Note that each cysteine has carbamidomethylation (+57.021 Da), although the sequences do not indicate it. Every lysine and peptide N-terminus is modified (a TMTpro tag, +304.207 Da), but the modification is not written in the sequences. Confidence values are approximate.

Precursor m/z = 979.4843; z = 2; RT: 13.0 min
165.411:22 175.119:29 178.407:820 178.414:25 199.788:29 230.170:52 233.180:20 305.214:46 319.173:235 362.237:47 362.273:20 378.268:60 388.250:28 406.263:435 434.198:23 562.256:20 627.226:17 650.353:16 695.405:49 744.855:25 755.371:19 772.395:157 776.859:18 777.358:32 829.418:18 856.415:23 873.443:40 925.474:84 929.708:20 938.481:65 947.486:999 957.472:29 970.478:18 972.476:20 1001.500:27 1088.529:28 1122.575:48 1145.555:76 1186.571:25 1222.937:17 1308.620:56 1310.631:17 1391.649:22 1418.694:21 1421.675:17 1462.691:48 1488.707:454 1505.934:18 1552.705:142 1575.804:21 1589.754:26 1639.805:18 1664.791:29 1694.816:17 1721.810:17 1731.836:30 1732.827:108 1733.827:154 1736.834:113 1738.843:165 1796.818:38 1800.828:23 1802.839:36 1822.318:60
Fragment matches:
precursor-CH4SO++ 947.486
y14-CH4SO 1488.707
b1 406.263
y3 319.173
y7 772.395
y14 1552.705
y11 1145.555
a1 378.268
y12 1308.620
b8-CH4SO 1122.575
cleaved tag 305.214
y8 873.443
y14++ iso1 777.358
b6 957.472
y1 175.119
y10 1088.529
y9 1001.500
y14-CH4SO++ 744.855
b8 1186.571
y4 434.198
y8-NH3 856.415
y13-CH4SO 1391.649
b12-CH4SO 1575.804
y5 562.256
y7-NH3 755.371
y14++ 776.859
precursor-H2O++ 970.478
b12 1639.805
b3 650.353
Match: TPM[Oxidation]YGSQTPLQDGSR, almost certain, 99%
Mods: oxidation on M3 | Molecular formula: C76[13C]7H133N21[15N]2O29S | Explained intensity: 58% | Bonds covered: 11 of 14 | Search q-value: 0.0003 | From protein: Transcription elongation factor SPT5 (SUPT5H, O00267) | Protein positions: 784-798 | Organism: Homo sapiens | Order not shown by the fragments: P2-M3, P9-L10, G13-S14

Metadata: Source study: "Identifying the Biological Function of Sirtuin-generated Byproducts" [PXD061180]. The sample derives from Homo sapiens. Sample conditions: strain: HCT116; material: cell lysate; extract: soluble fraction after 48-58 °C heat gradient; multiplexed treatments: water control, O-acetyl-ADP-ribose, ADP-ribose, nicotinamide, NAD, AMP (1 mM each). Protein cleavage by trypsin. How were the spectra acquired? On Orbitrap Fusion Lumos, using HCD.